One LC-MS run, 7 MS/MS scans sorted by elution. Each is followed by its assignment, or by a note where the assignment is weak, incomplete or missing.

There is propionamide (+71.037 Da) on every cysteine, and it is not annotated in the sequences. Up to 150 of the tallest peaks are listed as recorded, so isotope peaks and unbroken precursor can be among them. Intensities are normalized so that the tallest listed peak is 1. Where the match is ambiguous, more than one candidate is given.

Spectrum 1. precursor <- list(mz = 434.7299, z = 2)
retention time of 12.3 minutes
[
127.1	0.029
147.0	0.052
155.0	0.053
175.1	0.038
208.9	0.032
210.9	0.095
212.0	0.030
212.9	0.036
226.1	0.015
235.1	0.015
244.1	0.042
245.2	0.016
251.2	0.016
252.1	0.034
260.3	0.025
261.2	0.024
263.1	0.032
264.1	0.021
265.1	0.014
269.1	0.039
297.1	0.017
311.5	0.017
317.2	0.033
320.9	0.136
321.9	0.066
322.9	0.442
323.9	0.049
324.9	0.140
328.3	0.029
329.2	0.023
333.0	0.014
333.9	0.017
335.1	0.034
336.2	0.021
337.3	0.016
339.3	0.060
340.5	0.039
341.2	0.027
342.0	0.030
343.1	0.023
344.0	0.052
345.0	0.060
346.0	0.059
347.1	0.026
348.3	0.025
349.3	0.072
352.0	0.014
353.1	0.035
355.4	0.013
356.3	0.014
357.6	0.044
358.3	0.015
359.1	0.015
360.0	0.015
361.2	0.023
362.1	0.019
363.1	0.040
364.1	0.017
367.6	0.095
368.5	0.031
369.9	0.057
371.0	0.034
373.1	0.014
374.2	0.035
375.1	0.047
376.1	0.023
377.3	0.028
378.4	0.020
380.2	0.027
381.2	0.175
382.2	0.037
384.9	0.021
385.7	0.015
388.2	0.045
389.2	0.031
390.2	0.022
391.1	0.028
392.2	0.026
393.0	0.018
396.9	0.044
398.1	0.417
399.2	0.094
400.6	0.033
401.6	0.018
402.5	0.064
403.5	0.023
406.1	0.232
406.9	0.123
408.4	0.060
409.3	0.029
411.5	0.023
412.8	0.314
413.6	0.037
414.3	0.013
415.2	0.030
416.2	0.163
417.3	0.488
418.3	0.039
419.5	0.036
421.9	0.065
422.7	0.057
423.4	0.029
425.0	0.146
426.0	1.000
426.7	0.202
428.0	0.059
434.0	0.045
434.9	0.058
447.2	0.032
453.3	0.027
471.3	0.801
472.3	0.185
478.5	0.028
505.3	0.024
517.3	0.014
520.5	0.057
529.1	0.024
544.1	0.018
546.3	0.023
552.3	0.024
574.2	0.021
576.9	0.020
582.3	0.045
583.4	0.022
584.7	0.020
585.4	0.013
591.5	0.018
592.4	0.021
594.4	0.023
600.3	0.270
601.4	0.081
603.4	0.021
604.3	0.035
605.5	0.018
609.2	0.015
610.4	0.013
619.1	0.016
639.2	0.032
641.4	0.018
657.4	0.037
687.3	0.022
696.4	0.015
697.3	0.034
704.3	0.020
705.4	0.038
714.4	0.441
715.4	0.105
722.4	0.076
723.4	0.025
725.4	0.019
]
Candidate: GPNEPGGIK (confident, 99%)
Modifications: none; Theoretical neutral mass: 867.4450 Da; Matched intensity: 41%
Assignments:
| m/z | ion |
|---|---|
| 260.3 | y2 |
| 317.2 | y3 |
| 471.3 | y5 |
| 600.3 | y6 |
| 714.4 | y7 |
| 398.1 | b4 |
| 552.3 | b6 |
| 722.4 | b8 |
| 582.3 | y6-H2O |
| 252.1 | b3-NH3 |
| 381.2 | b4-NH3 |
| 705.4 | b8-NH3 |
| 127.1 | a2 |
| 426.0 | parent-H2O++ |
| 426.7 | parent-NH3++ |
| 382.2 | b4-NH3 M+1 |
| 399.2 | b4 M+1 |
| 472.3 | y5 M+1 |
| 583.4 | y6-H2O M+1 |
| 601.4 | y6 M+1 |
| 715.4 | y7 M+1 |
| 723.4 | b8 M+1 |

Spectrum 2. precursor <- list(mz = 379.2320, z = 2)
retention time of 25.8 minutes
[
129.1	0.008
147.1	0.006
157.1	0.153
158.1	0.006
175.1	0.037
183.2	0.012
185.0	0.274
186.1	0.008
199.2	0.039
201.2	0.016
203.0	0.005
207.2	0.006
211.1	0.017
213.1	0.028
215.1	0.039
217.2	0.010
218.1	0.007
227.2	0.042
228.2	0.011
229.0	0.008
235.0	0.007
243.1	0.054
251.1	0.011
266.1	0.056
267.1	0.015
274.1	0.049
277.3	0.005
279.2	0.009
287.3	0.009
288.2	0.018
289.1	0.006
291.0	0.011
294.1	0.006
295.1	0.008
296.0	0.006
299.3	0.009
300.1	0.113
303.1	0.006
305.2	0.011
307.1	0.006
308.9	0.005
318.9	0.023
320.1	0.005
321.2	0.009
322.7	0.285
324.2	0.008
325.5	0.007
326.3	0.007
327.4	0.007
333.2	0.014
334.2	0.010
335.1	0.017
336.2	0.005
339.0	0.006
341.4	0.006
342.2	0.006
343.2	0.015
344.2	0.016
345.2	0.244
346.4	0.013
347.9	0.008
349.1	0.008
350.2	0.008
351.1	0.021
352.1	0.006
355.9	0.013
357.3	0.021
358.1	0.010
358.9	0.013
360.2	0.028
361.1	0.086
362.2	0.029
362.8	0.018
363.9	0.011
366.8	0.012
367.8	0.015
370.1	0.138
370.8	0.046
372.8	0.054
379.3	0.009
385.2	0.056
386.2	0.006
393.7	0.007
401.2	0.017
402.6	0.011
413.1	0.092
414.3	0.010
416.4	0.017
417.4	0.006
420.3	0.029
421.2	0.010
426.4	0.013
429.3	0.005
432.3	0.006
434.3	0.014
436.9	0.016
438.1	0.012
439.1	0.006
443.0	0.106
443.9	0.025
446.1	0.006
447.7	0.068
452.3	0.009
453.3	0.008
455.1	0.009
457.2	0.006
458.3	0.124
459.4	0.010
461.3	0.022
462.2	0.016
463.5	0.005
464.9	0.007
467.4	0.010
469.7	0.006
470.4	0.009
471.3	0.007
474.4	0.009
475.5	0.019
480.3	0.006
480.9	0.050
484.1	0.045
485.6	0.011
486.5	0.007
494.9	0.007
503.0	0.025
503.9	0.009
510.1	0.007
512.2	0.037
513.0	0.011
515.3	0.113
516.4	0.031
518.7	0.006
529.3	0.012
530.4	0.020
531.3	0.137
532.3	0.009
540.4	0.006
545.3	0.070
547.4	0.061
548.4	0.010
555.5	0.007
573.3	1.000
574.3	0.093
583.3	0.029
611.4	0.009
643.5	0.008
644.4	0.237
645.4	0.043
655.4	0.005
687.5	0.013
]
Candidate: LADIAVR (probable, 90%)
Modifications: none; Theoretical neutral mass: 756.4494 Da; Matched intensity: 56%
Assignments:
| m/z | ion |
|---|---|
| 175.1 | y1 |
| 274.1 | y2 |
| 345.2 | y3 |
| 458.3 | y4 |
| 573.3 | y5 |
| 644.4 | y6 |
| 322.7 | y6++ |
| 185.0 | b2 |
| 300.1 | b3 |
| 413.1 | b4 |
| 583.3 | b6 |
| 385.2 | a4 |
| 157.1 | y1-H2O or a2 |
| 370.1 | parent-H2O++ |
| 459.4 | y4 M+1 |
| 574.3 | y5 M+1 |
| 645.4 | y6 M+1 |

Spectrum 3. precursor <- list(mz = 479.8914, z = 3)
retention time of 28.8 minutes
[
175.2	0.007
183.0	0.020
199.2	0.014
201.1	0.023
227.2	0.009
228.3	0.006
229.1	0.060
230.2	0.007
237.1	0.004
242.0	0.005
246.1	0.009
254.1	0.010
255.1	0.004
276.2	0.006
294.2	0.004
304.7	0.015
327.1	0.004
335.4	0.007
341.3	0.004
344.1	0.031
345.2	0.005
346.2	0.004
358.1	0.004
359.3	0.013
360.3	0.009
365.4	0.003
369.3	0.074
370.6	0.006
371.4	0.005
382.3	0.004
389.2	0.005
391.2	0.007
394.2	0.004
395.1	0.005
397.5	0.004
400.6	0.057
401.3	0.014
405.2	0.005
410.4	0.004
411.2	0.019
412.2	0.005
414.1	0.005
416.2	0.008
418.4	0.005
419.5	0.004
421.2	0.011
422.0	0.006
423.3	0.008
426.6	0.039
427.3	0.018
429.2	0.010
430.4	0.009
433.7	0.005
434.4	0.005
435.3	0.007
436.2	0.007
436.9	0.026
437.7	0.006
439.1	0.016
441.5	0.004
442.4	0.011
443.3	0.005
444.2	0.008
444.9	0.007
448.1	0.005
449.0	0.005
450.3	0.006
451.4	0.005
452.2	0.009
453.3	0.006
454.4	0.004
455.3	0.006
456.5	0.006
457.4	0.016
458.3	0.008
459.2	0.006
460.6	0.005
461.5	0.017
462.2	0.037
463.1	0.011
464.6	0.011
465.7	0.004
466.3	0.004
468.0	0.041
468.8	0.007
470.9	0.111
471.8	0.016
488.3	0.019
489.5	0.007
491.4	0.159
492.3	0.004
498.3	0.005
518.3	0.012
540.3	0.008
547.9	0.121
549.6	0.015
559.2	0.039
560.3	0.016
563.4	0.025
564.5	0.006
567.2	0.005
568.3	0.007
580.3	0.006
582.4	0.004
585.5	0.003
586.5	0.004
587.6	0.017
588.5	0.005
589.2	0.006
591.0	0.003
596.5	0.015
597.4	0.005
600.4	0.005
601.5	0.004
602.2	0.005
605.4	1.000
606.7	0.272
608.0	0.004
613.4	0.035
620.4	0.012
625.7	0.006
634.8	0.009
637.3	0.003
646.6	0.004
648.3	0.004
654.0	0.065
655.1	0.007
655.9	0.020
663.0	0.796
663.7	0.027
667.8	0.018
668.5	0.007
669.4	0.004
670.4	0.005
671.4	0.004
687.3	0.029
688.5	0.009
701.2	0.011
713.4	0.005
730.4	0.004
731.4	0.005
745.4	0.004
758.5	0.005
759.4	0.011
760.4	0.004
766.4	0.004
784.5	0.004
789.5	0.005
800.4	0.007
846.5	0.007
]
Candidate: IDDLEDEGYGRR (confident, 98%)
Modifications: none; Theoretical neutral mass: 1436.6532 Da; Matched intensity: 59%
Assignments:
| m/z | ion |
|---|---|
| 369.3 | y6++ |
| 426.6 | y7++ |
| 491.4 | y8++ |
| 547.9 | y9++ |
| 605.4 | y10++ |
| 663.0 | y11++ |
| 229.1 | b2 |
| 344.1 | b3 |
| 654.0 | y11-H2O++ |
| 201.1 | a2 |

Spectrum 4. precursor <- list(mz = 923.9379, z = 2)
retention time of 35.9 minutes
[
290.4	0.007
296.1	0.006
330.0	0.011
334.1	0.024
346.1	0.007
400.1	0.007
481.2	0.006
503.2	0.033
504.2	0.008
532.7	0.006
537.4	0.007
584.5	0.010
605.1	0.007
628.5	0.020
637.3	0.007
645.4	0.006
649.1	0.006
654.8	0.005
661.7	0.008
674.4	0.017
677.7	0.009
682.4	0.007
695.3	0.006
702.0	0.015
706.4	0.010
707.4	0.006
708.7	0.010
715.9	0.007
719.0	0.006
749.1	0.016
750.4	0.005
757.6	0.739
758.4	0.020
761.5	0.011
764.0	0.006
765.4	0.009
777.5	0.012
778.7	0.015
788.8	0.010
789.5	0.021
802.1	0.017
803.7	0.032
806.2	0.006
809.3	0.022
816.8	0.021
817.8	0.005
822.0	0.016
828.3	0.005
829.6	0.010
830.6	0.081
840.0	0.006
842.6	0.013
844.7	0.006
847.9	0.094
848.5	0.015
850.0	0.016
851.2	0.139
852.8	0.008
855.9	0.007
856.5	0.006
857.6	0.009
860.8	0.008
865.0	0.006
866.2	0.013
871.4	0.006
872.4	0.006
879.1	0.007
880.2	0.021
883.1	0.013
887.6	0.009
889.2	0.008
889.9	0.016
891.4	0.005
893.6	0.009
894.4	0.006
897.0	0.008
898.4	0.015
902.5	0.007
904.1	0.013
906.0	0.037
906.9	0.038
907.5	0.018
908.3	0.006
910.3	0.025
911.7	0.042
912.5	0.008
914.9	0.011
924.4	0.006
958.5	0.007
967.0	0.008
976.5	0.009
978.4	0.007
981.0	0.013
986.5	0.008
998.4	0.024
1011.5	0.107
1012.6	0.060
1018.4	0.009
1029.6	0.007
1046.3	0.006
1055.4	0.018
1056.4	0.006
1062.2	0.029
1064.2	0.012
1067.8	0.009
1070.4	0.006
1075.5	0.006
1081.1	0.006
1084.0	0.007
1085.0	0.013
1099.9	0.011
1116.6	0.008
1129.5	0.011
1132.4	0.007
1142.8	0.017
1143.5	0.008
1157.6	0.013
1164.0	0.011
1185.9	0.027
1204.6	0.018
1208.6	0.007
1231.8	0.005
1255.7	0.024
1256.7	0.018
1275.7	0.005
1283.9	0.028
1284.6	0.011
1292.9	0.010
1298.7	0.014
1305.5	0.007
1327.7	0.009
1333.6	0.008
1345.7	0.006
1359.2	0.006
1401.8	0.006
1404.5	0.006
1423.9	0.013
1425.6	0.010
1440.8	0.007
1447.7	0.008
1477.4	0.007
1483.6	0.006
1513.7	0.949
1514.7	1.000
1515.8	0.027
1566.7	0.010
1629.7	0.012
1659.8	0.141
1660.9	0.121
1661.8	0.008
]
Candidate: unknown

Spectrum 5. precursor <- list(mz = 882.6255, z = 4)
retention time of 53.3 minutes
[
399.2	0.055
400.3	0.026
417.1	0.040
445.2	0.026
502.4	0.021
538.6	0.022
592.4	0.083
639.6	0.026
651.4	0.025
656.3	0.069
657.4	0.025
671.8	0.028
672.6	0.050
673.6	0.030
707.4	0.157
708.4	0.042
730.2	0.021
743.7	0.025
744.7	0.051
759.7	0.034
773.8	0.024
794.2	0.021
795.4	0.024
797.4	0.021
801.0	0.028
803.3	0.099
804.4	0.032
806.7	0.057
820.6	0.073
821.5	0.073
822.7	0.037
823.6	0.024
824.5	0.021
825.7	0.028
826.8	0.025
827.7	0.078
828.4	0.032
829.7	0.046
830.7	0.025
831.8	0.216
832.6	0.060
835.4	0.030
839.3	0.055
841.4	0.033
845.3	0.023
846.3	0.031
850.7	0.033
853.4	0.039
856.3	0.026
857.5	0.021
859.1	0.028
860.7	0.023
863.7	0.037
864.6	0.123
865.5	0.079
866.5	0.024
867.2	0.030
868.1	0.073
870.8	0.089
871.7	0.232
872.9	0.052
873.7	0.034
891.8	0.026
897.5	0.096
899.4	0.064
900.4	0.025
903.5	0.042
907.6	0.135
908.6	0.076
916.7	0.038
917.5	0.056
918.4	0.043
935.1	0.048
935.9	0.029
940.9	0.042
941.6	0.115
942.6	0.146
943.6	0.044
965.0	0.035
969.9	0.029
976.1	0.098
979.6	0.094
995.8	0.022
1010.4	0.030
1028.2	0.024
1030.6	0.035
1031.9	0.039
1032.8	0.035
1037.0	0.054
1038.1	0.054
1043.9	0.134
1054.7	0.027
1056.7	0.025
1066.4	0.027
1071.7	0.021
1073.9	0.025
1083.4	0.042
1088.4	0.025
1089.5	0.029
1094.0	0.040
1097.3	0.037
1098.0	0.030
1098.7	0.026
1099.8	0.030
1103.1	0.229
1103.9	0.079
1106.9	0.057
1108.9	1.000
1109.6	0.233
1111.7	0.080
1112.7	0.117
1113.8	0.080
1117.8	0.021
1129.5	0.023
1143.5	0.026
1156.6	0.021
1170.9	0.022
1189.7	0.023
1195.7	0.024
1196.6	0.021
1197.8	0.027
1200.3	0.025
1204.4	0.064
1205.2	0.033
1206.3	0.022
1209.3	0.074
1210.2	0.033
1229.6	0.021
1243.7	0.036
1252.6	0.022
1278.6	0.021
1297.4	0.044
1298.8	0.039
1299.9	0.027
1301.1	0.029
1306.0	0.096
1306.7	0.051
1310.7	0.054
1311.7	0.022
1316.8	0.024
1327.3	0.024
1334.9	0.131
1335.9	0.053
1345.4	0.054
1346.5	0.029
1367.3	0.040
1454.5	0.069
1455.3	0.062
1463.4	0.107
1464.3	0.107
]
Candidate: not identified

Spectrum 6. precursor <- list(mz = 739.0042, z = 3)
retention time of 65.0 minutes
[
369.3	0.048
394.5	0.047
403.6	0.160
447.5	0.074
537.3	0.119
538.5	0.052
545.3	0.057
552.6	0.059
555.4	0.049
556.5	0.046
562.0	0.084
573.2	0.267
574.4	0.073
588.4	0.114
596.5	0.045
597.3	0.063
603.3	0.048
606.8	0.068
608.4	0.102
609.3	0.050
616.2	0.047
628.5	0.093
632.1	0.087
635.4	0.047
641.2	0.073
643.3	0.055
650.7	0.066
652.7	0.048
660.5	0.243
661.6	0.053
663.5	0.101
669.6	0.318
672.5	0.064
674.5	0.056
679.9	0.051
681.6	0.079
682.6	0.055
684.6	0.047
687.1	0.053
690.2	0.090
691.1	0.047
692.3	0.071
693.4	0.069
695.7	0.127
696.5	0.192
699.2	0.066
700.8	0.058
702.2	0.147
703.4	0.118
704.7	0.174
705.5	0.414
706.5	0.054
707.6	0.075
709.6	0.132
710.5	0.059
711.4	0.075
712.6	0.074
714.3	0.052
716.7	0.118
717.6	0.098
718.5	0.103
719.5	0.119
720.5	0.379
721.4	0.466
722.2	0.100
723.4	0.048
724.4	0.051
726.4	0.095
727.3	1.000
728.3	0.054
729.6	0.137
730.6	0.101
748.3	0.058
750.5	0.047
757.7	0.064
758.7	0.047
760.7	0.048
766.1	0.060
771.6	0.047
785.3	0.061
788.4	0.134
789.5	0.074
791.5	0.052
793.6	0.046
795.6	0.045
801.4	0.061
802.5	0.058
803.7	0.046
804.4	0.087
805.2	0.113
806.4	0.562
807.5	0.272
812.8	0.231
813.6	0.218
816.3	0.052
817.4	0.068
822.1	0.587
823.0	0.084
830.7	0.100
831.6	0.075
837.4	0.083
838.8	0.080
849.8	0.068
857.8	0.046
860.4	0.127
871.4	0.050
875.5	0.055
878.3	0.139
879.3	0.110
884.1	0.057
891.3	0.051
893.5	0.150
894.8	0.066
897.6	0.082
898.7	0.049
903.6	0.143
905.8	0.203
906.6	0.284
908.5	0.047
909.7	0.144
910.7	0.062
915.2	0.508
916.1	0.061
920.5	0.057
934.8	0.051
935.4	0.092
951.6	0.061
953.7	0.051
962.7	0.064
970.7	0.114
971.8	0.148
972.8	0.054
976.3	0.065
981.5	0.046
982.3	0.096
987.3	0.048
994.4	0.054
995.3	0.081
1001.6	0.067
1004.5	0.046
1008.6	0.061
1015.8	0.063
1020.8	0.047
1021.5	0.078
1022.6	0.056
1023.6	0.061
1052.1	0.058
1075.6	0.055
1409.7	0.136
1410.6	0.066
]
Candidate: no reliable match

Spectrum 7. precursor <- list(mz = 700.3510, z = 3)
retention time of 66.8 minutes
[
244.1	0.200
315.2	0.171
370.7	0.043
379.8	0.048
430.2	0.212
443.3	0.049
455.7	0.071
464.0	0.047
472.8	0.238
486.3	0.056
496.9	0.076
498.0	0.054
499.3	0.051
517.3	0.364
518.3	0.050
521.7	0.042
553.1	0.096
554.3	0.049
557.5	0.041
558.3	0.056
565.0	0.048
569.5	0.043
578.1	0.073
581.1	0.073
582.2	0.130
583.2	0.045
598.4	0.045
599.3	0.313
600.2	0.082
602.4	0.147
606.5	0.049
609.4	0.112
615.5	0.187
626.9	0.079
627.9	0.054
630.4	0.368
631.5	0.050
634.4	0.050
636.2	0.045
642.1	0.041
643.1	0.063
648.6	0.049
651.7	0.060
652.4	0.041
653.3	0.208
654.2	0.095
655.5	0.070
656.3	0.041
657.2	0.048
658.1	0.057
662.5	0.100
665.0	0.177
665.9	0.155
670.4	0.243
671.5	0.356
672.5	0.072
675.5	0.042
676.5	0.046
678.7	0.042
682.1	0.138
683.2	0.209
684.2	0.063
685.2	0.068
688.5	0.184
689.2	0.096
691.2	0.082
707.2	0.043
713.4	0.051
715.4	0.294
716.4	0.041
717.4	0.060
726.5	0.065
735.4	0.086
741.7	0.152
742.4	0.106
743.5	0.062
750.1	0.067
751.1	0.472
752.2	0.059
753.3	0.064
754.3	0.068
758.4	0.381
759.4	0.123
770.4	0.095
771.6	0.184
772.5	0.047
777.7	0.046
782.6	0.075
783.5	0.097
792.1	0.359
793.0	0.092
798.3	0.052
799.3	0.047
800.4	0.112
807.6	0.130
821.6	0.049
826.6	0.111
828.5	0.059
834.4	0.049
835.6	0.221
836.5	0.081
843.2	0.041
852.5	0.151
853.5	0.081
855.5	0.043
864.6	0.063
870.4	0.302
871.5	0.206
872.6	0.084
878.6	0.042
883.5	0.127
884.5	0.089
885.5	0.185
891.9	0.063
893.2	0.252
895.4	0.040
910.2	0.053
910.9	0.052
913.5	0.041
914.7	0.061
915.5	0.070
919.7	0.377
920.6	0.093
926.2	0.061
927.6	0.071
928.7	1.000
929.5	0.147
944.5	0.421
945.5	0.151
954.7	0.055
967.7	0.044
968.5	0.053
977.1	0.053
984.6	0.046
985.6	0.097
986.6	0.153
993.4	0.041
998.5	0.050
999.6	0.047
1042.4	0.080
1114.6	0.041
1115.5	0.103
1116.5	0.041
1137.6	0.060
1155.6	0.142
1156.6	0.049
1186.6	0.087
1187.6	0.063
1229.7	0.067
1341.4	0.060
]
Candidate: no confident match

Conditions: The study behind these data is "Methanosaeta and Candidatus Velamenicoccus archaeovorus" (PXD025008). Protease: trypsin. Fragment spectra were generated by CID and measured on LTQ Orbitrap Velos. MS2 resolution: low (0.5 m/z tolerance).